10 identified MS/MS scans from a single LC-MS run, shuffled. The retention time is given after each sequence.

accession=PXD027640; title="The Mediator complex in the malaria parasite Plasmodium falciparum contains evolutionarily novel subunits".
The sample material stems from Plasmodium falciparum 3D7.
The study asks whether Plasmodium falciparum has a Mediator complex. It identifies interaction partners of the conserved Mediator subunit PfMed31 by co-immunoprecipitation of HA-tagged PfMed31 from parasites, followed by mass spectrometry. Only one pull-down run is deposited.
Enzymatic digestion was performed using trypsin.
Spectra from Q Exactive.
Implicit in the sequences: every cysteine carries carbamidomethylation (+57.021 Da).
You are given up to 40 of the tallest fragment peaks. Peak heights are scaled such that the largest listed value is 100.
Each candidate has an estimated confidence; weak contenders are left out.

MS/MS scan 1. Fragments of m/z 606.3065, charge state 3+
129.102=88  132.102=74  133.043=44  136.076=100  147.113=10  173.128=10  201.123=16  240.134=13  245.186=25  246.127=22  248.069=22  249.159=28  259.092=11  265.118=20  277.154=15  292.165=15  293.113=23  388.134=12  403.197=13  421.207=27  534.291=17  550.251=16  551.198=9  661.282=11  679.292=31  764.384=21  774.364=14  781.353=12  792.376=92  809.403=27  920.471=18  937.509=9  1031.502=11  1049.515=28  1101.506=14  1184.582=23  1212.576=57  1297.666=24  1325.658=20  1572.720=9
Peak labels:
m/z 132.102: y(1) +I
m/z 245.186: y(2) +I
m/z 292.165: b(2) +KY
m/z 421.207: b(3) +E
m/z 550.251: b(4) +E
m/z 679.292: b(5) +E
m/z 792.376: b(6) +I
m/z 920.471: b(7) +K
m/z 1049.515: b(8) +E
m/z 1212.576: b(9) +Y
m/z 1325.658: b(10) +L
m/z 1572.720: b(12) +SC
m/z 403.197: b(3)-H2O
m/z 661.282: b(5)-H2O
m/z 774.364: b(6)-H2O
m/z 1031.502: b(8)-H2O
m/z 764.384: a(6)
m/z 1184.582: a(9)
m/z 1297.666: a(10)
m/z 173.128: int. LS-CO
m/z 201.123: int. LS
m/z 248.069: int. SC
m/z 249.159: int. YL-CO
m/z 259.092: int. EE
m/z 265.118: int. YE-CO
m/z 277.154: int. YL
m/z 293.113: int. YE
m/z 388.134: int. EEE
m/z 534.291: int. IKEY
m/z 551.198: int. YEEE
m/z 133.043: imm. C(cam)
m/z 136.076: imm. Y
Rank 1: KYEEEIKEYLSCII, near certain, 99%
RT (min): 44.0

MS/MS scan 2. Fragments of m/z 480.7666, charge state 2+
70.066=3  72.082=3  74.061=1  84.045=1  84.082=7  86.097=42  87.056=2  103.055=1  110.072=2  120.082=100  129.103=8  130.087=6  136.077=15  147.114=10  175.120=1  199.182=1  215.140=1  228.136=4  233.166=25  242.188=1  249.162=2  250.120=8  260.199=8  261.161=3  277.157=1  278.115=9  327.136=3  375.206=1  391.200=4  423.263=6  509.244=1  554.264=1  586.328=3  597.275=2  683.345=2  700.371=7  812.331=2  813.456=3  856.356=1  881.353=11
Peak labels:
m/z 147.114: y(1) +K
m/z 260.199: y(2) +L
m/z 423.263: y(3) +Y
m/z 586.328: y(4) +Y
m/z 700.371: y(5) +N
m/z 813.456: y(6) +L
m/z 261.161: b(2) +FL
m/z 375.206: b(3) +N
m/z 129.103: y(1)-H2O
m/z 130.087: y(1)-NH3
m/z 242.188: y(2)-H2O
m/z 683.345: y(5)-NH3
m/z 233.166: a(2)
m/z 228.136: int. LN
m/z 249.162: int. YL-CO
m/z 250.120: int. NY-CO
m/z 277.157: int. YL
m/z 278.115: int. NY
m/z 327.136: int. YY
m/z 391.200: int. LNY
m/z 554.264: int. LNYY
m/z 84.082: imm. K-NH3
m/z 86.097: imm. L/I
m/z 87.056: imm. N
m/z 120.082: imm. F
m/z 136.077: imm. Y
Rank 1: FLNYYLK, very likely, 90%
RT (min): 29.5

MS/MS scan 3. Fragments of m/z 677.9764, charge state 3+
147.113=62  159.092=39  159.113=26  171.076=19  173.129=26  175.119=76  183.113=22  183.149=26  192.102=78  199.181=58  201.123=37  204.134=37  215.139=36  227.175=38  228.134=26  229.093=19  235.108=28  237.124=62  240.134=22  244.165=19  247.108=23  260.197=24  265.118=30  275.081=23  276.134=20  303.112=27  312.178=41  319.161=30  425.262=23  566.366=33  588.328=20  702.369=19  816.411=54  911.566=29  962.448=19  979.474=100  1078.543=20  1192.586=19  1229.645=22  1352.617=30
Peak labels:
m/z 175.119: y(1) +R
m/z 312.178: y(2) +H
m/z 425.262: y(3) +I
m/z 588.328: y(4) +Y
m/z 702.369: y(5) +N
m/z 816.411: y(6) +N
m/z 979.474: y(7) +Y
m/z 1078.543: y(8) +V
m/z 1192.586: y(9) +N
m/z 1352.617: y(10) +C
m/z 265.118: b(2) +YT
m/z 962.448: y(7)-NH3
m/z 247.108: b(2)-H2O
m/z 237.124: a(2)
m/z 303.112: int. MNG
Rank 1: YTMNGICNVYNNYIHR, near certain, 99%
RT (min): 36.0

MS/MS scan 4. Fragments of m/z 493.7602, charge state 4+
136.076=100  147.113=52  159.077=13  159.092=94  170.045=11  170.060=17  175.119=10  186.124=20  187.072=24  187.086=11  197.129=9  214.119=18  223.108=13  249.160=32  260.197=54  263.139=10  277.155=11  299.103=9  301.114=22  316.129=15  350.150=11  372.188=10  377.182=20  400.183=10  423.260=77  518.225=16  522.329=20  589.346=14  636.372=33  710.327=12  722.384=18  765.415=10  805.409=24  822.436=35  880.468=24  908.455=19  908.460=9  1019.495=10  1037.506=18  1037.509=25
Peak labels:
m/z 147.113: y(1) +K
m/z 260.197: y(2) +L
m/z 423.260: y(3) +Y
m/z 522.329: y(4) +V
m/z 636.372: y(5) +N
m/z 765.415: y(6) +E
m/z 822.436: y(7) +G
m/z 186.124: b(3)^2 +KKN
m/z 722.384: b(6) +TSY
m/z 908.460: b(7) +W
m/z 1037.506: b(8) +E
m/z 805.409: y(7)-NH3
m/z 1019.495: b(8)-H2O
m/z 880.468: a(7)
m/z 159.077: int. GE-CO
m/z 187.072: int. GE
m/z 214.119: int. NV
m/z 249.160: int. YL-CO
m/z 263.139: int. VY
m/z 277.155: int. YL
m/z 301.114: int. GEN
m/z 316.129: int. WE
m/z 350.150: int. YW
m/z 377.182: int. NVY
m/z 400.183: int. GENV
m/z 136.076: imm. Y
m/z 159.092: imm. W
Rank 1: KKNTSYWEIGENVYLK, near certain, 99%
RT (min): 28.3

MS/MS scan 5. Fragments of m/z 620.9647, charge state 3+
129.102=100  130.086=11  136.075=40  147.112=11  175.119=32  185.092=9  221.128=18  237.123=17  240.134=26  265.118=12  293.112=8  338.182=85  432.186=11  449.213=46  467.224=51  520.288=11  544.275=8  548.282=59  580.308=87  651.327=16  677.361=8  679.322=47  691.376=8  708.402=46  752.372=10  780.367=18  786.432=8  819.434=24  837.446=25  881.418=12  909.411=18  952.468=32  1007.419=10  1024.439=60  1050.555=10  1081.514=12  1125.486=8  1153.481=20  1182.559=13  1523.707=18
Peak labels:
m/z 175.119: y(1) +R
m/z 338.182: y(2) +Y
m/z 467.224: y(3) +E
m/z 580.308: y(4) +I
m/z 708.402: y(5) +K
m/z 837.446: y(6) +E
m/z 952.468: y(7) +D
m/z 1081.514: y(8) +E
m/z 1182.559: y(9) +T
m/z 449.213: b(3) +RYE
m/z 548.282: b(4) +V
m/z 679.322: b(5) +M
m/z 780.367: b(6) +T
m/z 909.411: b(7) +E
m/z 1024.439: b(8) +D
m/z 1153.481: b(9) +E
m/z 1523.707: b(12) +KIE
m/z 691.376: y(5)-NH3
m/z 819.434: y(6)-H2O
m/z 432.186: b(3)-NH3
m/z 1007.419: b(8)-NH3
m/z 520.288: a(4)
m/z 651.327: a(5)
m/z 752.372: a(6)
m/z 881.418: a(7)
m/z 1125.486: a(9)
m/z 265.118: int. YE-CO
m/z 293.112: int. YE
m/z 136.075: imm. Y
Rank 1: RYEVMTEDEKIEYR, near certain, 99%
RT (min): 16.6

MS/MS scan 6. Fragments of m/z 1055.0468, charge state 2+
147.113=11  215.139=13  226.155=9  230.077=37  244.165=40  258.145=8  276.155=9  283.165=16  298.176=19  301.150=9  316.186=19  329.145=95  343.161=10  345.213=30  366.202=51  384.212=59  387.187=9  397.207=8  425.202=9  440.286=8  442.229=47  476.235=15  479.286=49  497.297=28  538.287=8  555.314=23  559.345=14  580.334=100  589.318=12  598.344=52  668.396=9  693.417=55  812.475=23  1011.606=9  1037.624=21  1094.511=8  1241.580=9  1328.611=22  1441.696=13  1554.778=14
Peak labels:
m/z 147.113: y(1) +K
m/z 276.155: y(2) +E
m/z 476.235: y(4) +AE
m/z 589.318: y(5) +L
m/z 1094.511: y(9)
m/z 1241.580: y(10) +F
m/z 1328.611: y(11) +S
m/z 1441.696: y(12) +L
m/z 1554.778: y(13) +L
m/z 230.077: b(2) +ND
m/z 329.145: b(3) +V
m/z 442.229: b(4) +L
m/z 555.314: b(5) +I
m/z 668.396: b(6) +L
m/z 258.145: y(2)-H2O
m/z 387.187: y(3)-H2O
m/z 425.202: b(4)-NH3
m/z 538.287: b(5)-NH3
m/z 301.150: a(3)
Rank 1: NDVLILLSFNNNYLAEEK, near certain, 99%
RT (min): 47.5

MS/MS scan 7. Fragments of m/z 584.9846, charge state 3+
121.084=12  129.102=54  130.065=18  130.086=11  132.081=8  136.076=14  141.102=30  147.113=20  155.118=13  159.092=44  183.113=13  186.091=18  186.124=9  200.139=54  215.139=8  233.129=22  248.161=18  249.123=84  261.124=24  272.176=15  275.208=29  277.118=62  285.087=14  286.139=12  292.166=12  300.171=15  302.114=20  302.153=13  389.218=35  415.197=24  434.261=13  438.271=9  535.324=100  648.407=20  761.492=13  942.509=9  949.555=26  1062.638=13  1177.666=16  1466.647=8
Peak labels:
m/z 147.113: y(1) +K
m/z 275.208: y(2) +K
m/z 438.271: y(3) +Y
m/z 535.324: y(4) +P
m/z 648.407: y(5) +L
m/z 761.492: y(6) +L
m/z 949.555: y(8) +GM
m/z 1062.638: y(9) +L
m/z 1177.666: y(10) +D
m/z 277.118: b(2) +FE
m/z 129.102: y(1)-H2O
m/z 130.086: y(1)-NH3
m/z 249.123: a(2)
m/z 233.129: int. PY-CO
m/z 261.124: int. PY
m/z 272.176: int. LW-CO
m/z 286.139: int. DLG
m/z 292.166: int. YK
m/z 300.171: int. LW
m/z 302.114: int. WD
m/z 302.153: int. LGM
m/z 389.218: int. PYK
m/z 415.197: int. LWD
m/z 136.076: imm. Y
m/z 159.092: imm. W
Rank 1: FELWDLGMLLPYKK, near certain, 99%
RT (min): 48.1

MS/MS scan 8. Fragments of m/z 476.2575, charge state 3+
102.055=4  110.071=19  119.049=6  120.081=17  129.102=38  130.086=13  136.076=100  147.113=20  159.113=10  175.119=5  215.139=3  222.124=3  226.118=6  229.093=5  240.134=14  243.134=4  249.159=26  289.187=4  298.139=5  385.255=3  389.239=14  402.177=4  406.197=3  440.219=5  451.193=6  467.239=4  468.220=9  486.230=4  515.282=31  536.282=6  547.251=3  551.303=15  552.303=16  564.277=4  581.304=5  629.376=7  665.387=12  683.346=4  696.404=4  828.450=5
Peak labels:
m/z 147.113: y(1) +K
m/z 389.239: y(3) +LE
m/z 552.303: y(4) +Y
m/z 665.387: y(5) +L
m/z 828.450: y(6) +Y
m/z 486.230: b(4)
m/z 129.102: y(1)-H2O
m/z 130.086: y(1)-NH3
m/z 240.134: b(2)-H2O
m/z 468.220: b(4)-H2O
m/z 581.304: b(5)-H2O
m/z 102.055: a(1)
m/z 215.139: int. LE-CO
m/z 229.093: int. NN
m/z 243.134: int. LE
m/z 406.197: int. YLE
m/z 440.219: int. YLY
m/z 136.076: imm. Y
Rank 1: EKNNLYLYLEK, near certain, 99%
RT (min): 25.6

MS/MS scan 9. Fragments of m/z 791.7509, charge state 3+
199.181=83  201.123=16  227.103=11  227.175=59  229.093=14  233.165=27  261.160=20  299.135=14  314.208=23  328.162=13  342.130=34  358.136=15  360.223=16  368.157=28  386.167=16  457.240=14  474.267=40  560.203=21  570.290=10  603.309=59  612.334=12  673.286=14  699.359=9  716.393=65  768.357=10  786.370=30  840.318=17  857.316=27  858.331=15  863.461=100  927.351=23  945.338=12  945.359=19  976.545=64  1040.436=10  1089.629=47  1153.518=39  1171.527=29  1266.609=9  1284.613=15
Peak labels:
m/z 360.223: y(3) +NVK
m/z 474.267: y(4) +N
m/z 603.309: y(5) +E
m/z 716.393: y(6) +L
m/z 863.461: y(7) +F
m/z 976.545: y(8) +L
m/z 1089.629: y(9) +I
m/z 227.175: b(2) +LI
m/z 314.208: b(3) +S
m/z 786.370: b(7)
m/z 1171.527: b(11)
m/z 1284.613: b(12) +I
m/z 457.240: y(4)-NH3
m/z 768.357: b(7)-H2O
m/z 1153.518: b(11)-H2O
m/z 1266.609: b(12)-H2O
m/z 199.181: a(2)
m/z 201.123: int. IS
m/z 227.103: int. PE
m/z 229.093: int. NN
m/z 233.165: int. LF-CO
m/z 261.160: int. LF
m/z 299.135: int. PSN
m/z 328.162: int. NNV
m/z 342.130: int. PED
m/z 358.136: int. ENN
m/z 386.167: int. PSNS
m/z 612.334: int. PSNSII
Rank 1: LISPEDMPSNSIILFLENNVK, near certain, 99%
RT (min): 50.6

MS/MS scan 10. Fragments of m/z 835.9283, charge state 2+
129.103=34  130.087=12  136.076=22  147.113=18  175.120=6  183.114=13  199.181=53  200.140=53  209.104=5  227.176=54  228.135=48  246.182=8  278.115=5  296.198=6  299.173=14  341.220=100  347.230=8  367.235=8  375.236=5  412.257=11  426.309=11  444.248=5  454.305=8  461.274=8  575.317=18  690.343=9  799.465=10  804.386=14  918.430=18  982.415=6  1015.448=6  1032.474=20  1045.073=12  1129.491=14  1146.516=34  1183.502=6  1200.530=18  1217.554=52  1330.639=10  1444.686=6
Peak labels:
m/z 147.113: y(1) +K
m/z 246.182: y(2) +V
m/z 347.230: y(3) +T
m/z 461.274: y(4) +N
m/z 575.317: y(5) +N
m/z 690.343: y(6) +D
m/z 804.386: y(7) +N
m/z 918.430: y(8) +N
m/z 1032.474: y(9) +N
m/z 1146.516: y(10) +N
m/z 1217.554: y(11) +A
m/z 1330.639: y(12) +I
m/z 1444.686: y(13) +N
m/z 227.176: b(2) +LL
m/z 341.220: b(3) +N
m/z 454.305: b(4) +I
m/z 129.103: y(1)-H2O
m/z 130.087: y(1)-NH3
m/z 444.248: y(4)-NH3
m/z 1015.448: y(9)-NH3
m/z 1129.491: y(10)-NH3
m/z 1200.530: y(11)-NH3
m/z 199.181: a(2)
m/z 426.309: a(4)
m/z 200.140: int. LN-CO
m/z 228.135: int. LN
m/z 299.173: int. NIA
m/z 412.257: int. LNIA
Rank 1: LLNIANNNNDNNTVK, near certain, 99%
RT (min): 16.9